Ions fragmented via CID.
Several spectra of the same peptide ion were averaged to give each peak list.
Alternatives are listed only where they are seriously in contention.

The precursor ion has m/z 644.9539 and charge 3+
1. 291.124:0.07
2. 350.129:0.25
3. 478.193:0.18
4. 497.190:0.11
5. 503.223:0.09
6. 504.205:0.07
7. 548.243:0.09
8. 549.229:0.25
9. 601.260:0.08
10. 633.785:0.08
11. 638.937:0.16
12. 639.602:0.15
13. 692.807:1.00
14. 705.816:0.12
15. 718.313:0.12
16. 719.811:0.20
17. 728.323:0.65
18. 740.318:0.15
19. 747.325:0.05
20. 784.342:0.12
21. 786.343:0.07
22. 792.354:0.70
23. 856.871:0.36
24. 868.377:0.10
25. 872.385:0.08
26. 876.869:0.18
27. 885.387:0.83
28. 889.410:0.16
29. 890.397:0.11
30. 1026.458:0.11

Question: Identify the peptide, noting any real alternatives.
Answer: YGEQAGEATHNYLHATGN
How sure: very strong

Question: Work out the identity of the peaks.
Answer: y13++ at 692.807, y17++ at 885.387, y15++ at 792.354, y14++ at 728.323, y16++ at 856.871, b3 at 350.129, b5 at 549.229, y14-NH3++ at 719.811, y17-NH3++ at 876.869, b4 at 478.193, precursor-H2O+++ at 638.937, y8 at 889.410, y9 at 1026.458, b16++ at 872.385, y3 at 291.124, b14++ at 786.343